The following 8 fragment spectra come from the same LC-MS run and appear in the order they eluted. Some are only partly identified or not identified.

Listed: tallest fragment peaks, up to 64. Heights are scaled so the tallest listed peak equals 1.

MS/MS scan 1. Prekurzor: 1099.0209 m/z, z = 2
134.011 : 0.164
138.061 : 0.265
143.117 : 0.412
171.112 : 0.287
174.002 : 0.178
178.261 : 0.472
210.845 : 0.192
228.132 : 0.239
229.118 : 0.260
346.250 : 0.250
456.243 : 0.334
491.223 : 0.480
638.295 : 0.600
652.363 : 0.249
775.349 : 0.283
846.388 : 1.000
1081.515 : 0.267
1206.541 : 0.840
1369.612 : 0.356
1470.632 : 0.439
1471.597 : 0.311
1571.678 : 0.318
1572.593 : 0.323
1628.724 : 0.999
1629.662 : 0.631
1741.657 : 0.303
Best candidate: AVGIDLGTTYSC[+71.0371]VAHFSNDR 0.90
Fragment assignments:
134.011 : 0.164 (?)
138.061 : 0.265 (?)
143.117 : 0.412 (a2)
171.112 : 0.287 (b2)
174.002 : 0.178 (?)
178.261 : 0.472 (?)
210.845 : 0.192 (?)
228.132 : 0.239 (b3)
229.118 : 0.260 (internal-ID)
346.250 : 0.250 (?)
456.243 : 0.334 (b5)
491.223 : 0.480 (y4)
638.295 : 0.600 (y5)
652.363 : 0.249 (?)
775.349 : 0.283 (y6)
846.388 : 1.000 (y7)
1081.515 : 0.267 (?)
1206.541 : 0.840 (y10)
1369.612 : 0.356 (y11)
1470.632 : 0.439 (y12)
1471.597 : 0.311 (?)
1571.678 : 0.318 (y13)
1572.593 : 0.323 (?)
1628.724 : 0.999 (y14)
1629.662 : 0.631 (?)
1741.657 : 0.303 (?)

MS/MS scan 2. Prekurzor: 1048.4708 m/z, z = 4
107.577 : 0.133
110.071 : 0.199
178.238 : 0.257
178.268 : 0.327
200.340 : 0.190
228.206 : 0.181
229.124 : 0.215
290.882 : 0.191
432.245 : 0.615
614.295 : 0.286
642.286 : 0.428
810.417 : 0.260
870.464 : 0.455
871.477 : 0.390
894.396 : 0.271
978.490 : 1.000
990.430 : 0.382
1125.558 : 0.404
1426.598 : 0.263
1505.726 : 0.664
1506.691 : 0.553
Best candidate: FEDIHPYSVSYSWDKQVEDEDHMEVFPAGSSFPSTK 0.60
Fragment assignments:
107.577 : 0.133 (?)
110.071 : 0.199 (Imm-H)
178.238 : 0.257 (?)
178.268 : 0.327 (?)
200.340 : 0.190 (?)
228.206 : 0.181 (?)
229.124 : 0.215 (?)
290.882 : 0.191 (?)
432.245 : 0.615 (y4)
614.295 : 0.286 (a5)
642.286 : 0.428 (b5)
810.417 : 0.260 (?)
870.464 : 0.455 (?)
871.477 : 0.390 (?)
894.396 : 0.271 (?)
978.490 : 1.000 (y10)
990.430 : 0.382 (?)
1125.558 : 0.404 (y11)
1426.598 : 0.263 (?)
1505.726 : 0.664 (?)
1506.691 : 0.553 (?)

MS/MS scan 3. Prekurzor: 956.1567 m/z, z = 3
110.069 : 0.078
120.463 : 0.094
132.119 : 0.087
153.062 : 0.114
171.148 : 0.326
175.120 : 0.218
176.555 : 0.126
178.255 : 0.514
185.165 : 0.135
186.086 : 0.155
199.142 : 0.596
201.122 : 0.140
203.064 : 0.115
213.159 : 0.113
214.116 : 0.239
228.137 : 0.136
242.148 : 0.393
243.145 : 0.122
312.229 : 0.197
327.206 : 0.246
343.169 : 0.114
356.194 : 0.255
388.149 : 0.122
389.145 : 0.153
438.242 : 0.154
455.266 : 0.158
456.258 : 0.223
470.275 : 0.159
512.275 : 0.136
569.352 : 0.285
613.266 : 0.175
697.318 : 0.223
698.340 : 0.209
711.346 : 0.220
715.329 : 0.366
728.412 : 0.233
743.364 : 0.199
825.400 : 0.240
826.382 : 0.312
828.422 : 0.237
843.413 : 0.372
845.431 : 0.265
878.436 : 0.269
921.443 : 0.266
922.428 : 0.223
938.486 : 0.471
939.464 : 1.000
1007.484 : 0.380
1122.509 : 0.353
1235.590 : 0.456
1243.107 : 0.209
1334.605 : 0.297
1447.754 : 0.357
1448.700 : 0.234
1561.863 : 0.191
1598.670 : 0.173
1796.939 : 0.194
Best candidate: VVIAGAM(+15.99)WNNPHLLVLDEPTNYLDR 0.90
Fragment assignments:
110.069 : 0.078 (Imm-H)
120.463 : 0.094 (?)
132.119 : 0.087 (?)
153.062 : 0.114 (?)
171.148 : 0.326 (a2)
175.120 : 0.218 (y1)
176.555 : 0.126 (?)
178.255 : 0.514 (?)
185.165 : 0.135 (?)
186.086 : 0.155 (?)
199.142 : 0.596 (b2)
201.122 : 0.140 (?)
203.064 : 0.115 (?)
213.159 : 0.113 (?)
214.116 : 0.239 (?)
228.137 : 0.136 (?)
242.148 : 0.393 (?)
243.145 : 0.122 (?)
312.229 : 0.197 (b3)
327.206 : 0.246 (?)
343.169 : 0.114 (?)
356.194 : 0.255 (?)
388.149 : 0.122 (?)
389.145 : 0.153 (?)
438.242 : 0.154 (?)
455.266 : 0.158 (?)
456.258 : 0.223 (?)
470.275 : 0.159 (?)
512.275 : 0.136 (?)
569.352 : 0.285 (?)
613.266 : 0.175 (?)
697.318 : 0.223 (?)
698.340 : 0.209 (?)
711.346 : 0.220 (?)
715.329 : 0.366 (?)
728.412 : 0.233 (?)
743.364 : 0.199 (?)
825.400 : 0.240 (?)
826.382 : 0.312 (?)
828.422 : 0.237 (?)
843.413 : 0.372 (?)
845.431 : 0.265 (?)
878.436 : 0.269 (y7)
921.443 : 0.266 (?)
922.428 : 0.223 (?)
938.486 : 0.471 (?)
939.464 : 1.000 (?)
1007.484 : 0.380 (y8)
1122.509 : 0.353 (y9)
1235.590 : 0.456 (y10)
1243.107 : 0.209 (?)
1334.605 : 0.297 (?)
1447.754 : 0.357 (y12)
1448.700 : 0.234 (?)
1561.863 : 0.191 (?)
1598.670 : 0.173 (?)
1796.939 : 0.194 (?)

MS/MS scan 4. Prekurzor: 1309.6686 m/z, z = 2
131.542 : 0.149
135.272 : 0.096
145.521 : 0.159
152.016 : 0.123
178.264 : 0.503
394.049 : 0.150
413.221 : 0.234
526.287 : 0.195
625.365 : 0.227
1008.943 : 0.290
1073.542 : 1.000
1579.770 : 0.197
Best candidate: AGANVIVAGTSVFTAADPHDVISFMK 0.60
Fragment assignments:
131.542 : 0.149 (?)
135.272 : 0.096 (?)
145.521 : 0.159 (?)
152.016 : 0.123 (?)
178.264 : 0.503 (?)
394.049 : 0.150 (?)
413.221 : 0.234 (b5)
526.287 : 0.195 (?)
625.365 : 0.227 (b7)
1008.943 : 0.290 (?)
1073.542 : 1.000 (y9)
1579.770 : 0.197 (?)

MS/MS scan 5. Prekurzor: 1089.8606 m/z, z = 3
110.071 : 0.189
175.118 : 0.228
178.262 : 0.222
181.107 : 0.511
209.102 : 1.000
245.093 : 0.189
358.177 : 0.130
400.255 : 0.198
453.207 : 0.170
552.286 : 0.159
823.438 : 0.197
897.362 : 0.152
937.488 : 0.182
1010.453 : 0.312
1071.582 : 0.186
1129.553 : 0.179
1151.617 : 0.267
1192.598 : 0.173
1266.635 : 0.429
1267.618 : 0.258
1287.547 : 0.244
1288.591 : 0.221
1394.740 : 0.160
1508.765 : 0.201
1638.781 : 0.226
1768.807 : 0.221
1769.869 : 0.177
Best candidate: HAPM(+15.99)ISDEIYNIVMENKDTLNSAIVYDR 0.90
Fragment assignments:
110.071 : 0.189 (Imm-H)
175.118 : 0.228 (y1)
178.262 : 0.222 (?)
181.107 : 0.511 (a2)
209.102 : 1.000 (b2)
245.093 : 0.189 (internal-PM(+15.99))
358.177 : 0.130 (internal-PM(+15.99)I)
400.255 : 0.198 (?)
453.207 : 0.170 (y3)
552.286 : 0.159 (y4)
823.438 : 0.197 (y7)
897.362 : 0.152 (b8)
937.488 : 0.182 (y8)
1010.453 : 0.312 (b9)
1071.582 : 0.186 (?)
1129.553 : 0.179 (y19²⁺)
1151.617 : 0.267 (y10)
1192.598 : 0.173 (?)
1266.635 : 0.429 (y11)
1267.618 : 0.258 (?)
1287.547 : 0.244 (b11)
1288.591 : 0.221 (?)
1394.740 : 0.160 (y12)
1508.765 : 0.201 (y13)
1638.781 : 0.226 (?)
1768.807 : 0.221 (?)
1769.869 : 0.177 (?)

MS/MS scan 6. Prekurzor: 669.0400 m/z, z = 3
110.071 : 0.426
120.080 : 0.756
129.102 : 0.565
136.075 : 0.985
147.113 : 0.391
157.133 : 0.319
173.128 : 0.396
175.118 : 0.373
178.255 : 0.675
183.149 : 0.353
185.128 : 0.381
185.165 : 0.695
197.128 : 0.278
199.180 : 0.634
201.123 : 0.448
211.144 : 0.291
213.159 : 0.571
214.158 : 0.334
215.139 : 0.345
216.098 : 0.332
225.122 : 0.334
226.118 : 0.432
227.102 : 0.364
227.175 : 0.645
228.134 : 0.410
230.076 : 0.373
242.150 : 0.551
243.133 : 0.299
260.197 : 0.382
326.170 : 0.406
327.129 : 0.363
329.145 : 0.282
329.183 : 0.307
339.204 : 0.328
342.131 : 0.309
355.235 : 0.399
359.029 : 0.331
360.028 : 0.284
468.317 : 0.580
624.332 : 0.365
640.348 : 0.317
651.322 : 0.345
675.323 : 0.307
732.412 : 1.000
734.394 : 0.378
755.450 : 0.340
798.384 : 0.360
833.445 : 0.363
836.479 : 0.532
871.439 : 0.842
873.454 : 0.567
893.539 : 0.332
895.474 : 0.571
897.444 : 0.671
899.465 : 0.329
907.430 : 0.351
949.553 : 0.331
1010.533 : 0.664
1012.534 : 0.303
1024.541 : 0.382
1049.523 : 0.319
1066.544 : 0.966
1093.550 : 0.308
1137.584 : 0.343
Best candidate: ILLQLC[+71.0371]LAGNYTLEEIK 0.90
Fragment assignments:
110.071 : 0.426 (?)
120.080 : 0.756 (?)
129.102 : 0.565 (y1-H2O)
136.075 : 0.985 (Imm-Y)
147.113 : 0.391 (y1)
157.133 : 0.319 (?)
173.128 : 0.396 (?)
175.118 : 0.373 (?)
178.255 : 0.675 (?)
183.149 : 0.353 (?)
185.128 : 0.381 (?)
185.165 : 0.695 (?)
197.128 : 0.278 (?)
199.180 : 0.634 (a2)
201.123 : 0.448 (?)
211.144 : 0.291 (?)
213.159 : 0.571 (?)
214.158 : 0.334 (?)
215.139 : 0.345 (?)
216.098 : 0.332 (?)
225.122 : 0.334 (?)
226.118 : 0.432 (?)
227.102 : 0.364 (?)
227.175 : 0.645 (b2)
228.134 : 0.410 (?)
230.076 : 0.373 (?)
242.150 : 0.551 (internal-LAG)
243.133 : 0.299 (?)
260.197 : 0.382 (y2)
326.170 : 0.406 (?)
327.129 : 0.363 (?)
329.145 : 0.282 (?)
329.183 : 0.307 (?)
339.204 : 0.328 (?)
342.131 : 0.309 (?)
355.235 : 0.399 (internal-LLQ)
359.029 : 0.331 (?)
360.028 : 0.284 (?)
468.317 : 0.580 (b4)
624.332 : 0.365 (?)
640.348 : 0.317 (?)
651.322 : 0.345 (?)
675.323 : 0.307 (?)
732.412 : 1.000 (y6)
734.394 : 0.378 (?)
755.450 : 0.340 (b6)
798.384 : 0.360 (?)
833.445 : 0.363 (?)
836.479 : 0.532 (?)
871.439 : 0.842 (?)
873.454 : 0.567 (?)
893.539 : 0.332 (?)
895.474 : 0.571 (y7)
897.444 : 0.671 (?)
899.465 : 0.329 (?)
907.430 : 0.351 (?)
949.553 : 0.331 (?)
1010.533 : 0.664 (?)
1012.534 : 0.303 (?)
1024.541 : 0.382 (?)
1049.523 : 0.319 (y9-NH3)
1066.544 : 0.966 (y9)
1093.550 : 0.308 (?)
1137.584 : 0.343 (y10)

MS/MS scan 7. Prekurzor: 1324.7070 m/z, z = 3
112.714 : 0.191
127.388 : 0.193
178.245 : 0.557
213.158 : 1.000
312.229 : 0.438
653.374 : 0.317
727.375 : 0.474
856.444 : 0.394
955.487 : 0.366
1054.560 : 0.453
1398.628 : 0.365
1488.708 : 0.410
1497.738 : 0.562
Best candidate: VLVVGAGGLGC[+71.0371]PALPYLAGAGVGQIGIVDNDVVETSNLHR 0.60
Fragment assignments:
112.714 : 0.191 (?)
127.388 : 0.193 (?)
178.245 : 0.557 (?)
213.158 : 1.000 (b2)
312.229 : 0.438 (b3)
653.374 : 0.317 (?)
727.375 : 0.474 (y6)
856.444 : 0.394 (y7)
955.487 : 0.366 (y8)
1054.560 : 0.453 (y9)
1398.628 : 0.365 (?)
1488.708 : 0.410 (?)
1497.738 : 0.562 (y13)

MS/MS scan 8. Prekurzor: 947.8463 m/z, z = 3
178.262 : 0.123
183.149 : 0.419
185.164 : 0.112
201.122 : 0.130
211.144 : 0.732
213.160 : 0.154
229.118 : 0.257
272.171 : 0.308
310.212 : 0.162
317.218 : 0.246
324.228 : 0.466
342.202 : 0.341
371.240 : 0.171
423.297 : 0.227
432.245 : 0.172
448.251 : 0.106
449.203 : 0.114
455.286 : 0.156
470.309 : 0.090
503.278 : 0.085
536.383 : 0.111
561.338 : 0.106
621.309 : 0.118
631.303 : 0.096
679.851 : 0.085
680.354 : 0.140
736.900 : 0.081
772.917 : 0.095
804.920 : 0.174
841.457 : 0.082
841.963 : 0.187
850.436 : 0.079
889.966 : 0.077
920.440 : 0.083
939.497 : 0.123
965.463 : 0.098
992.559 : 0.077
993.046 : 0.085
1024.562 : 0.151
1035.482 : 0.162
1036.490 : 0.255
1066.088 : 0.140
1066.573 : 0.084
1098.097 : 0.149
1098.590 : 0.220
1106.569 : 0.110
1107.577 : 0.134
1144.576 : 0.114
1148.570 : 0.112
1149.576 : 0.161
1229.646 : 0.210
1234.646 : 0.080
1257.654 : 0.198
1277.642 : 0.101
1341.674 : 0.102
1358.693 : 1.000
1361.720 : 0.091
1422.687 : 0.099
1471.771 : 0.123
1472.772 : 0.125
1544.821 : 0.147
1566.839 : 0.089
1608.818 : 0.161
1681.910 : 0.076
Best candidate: DLLLLDVAPLSLGVGMQGDM(+15.99)FGIVVPR 0.90
Fragment assignments:
178.262 : 0.123 (?)
183.149 : 0.419 (?)
185.164 : 0.112 (?)
201.122 : 0.130 (a2)
211.144 : 0.732 (?)
213.160 : 0.154 (?)
229.118 : 0.257 (b2)
272.171 : 0.308 (y2)
310.212 : 0.162 (?)
317.218 : 0.246 (?)
324.228 : 0.466 (?)
342.202 : 0.341 (b3)
371.240 : 0.171 (y3)
423.297 : 0.227 (?)
432.245 : 0.172 (?)
448.251 : 0.106 (?)
449.203 : 0.114 (?)
455.286 : 0.156 (b4)
470.309 : 0.090 (y4)
503.278 : 0.085 (?)
536.383 : 0.111 (?)
561.338 : 0.106 (?)
621.309 : 0.118 (?)
631.303 : 0.096 (?)
679.851 : 0.085 (?)
680.354 : 0.140 (?)
736.900 : 0.081 (?)
772.917 : 0.095 (?)
804.920 : 0.174 (?)
841.457 : 0.082 (?)
841.963 : 0.187 (?)
850.436 : 0.079 (?)
889.966 : 0.077 (?)
920.440 : 0.083 (?)
939.497 : 0.123 (?)
965.463 : 0.098 (?)
992.559 : 0.077 (?)
993.046 : 0.085 (?)
1024.562 : 0.151 (?)
1035.482 : 0.162 (?)
1036.490 : 0.255 (?)
1066.088 : 0.140 (?)
1066.573 : 0.084 (?)
1098.097 : 0.149 (?)
1098.590 : 0.220 (?)
1106.569 : 0.110 (y10)
1107.577 : 0.134 (y10 M+1)
1144.576 : 0.114 (?)
1148.570 : 0.112 (?)
1149.576 : 0.161 (?)
1229.646 : 0.210 (?)
1234.646 : 0.080 (?)
1257.654 : 0.198 (?)
1277.642 : 0.101 (?)
1341.674 : 0.102 (?)
1358.693 : 1.000 (?)
1361.720 : 0.091 (?)
1422.687 : 0.099 (y13)
1471.771 : 0.123 (?)
1472.772 : 0.125 (?)
1544.821 : 0.147 (?)
1566.839 : 0.089 (?)
1608.818 : 0.161 (?)
1681.910 : 0.076 (?)
Likely interfering peptide: VLPILPLIDDLASWNSK (2+, m/z 947.54): b2 (213.16) | b3 (310.21) | b4 (423.30) | b5 (536.38) | y12 (1358.69) | y13 (1471.77) | y15 (1681.91)

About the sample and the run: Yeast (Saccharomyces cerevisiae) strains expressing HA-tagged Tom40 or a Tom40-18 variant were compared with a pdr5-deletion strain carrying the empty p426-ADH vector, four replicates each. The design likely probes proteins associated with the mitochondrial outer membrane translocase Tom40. Sample details: organism: Saccharomyces cerevisiae. Cleaved with trypsin. Frag. method: HCD.